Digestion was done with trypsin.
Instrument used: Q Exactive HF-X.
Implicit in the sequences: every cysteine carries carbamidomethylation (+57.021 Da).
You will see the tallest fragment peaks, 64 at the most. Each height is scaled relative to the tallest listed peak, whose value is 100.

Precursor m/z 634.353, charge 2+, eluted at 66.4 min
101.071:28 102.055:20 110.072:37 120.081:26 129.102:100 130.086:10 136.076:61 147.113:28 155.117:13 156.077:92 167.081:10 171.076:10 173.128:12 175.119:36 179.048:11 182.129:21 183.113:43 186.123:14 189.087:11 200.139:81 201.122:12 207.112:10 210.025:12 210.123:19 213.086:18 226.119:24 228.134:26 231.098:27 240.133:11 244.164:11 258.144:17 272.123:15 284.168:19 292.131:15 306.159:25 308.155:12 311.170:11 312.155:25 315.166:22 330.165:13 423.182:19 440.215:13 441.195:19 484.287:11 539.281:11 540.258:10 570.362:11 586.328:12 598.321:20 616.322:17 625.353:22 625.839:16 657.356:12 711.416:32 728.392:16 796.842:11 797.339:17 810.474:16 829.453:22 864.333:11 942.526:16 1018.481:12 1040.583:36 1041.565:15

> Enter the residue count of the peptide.
Number of residues: 11.

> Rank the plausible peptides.
QVTEVLNSLKH
Estimated probability: 0.99

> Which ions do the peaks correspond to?
ion	m/z
a1	101.071
Imm-E	102.055
Imm-H	110.072
y1	156.077
a2	200.139
b2-H2O	210.123
b2	228.134
y2	284.168
b3-H2O	311.170
b3-NH3	312.155
internal LNS	315.166
internal VTE	330.165
b4-H2O	440.215
b4-NH3	441.195
y4	484.287
b5-H2O	539.281
b5-NH3	540.258
y5	598.321
precursor-H2O++	625.353
precursor-NH3++	625.839
y6	711.416
y7	810.474
y9	1040.583

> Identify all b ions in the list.
b2.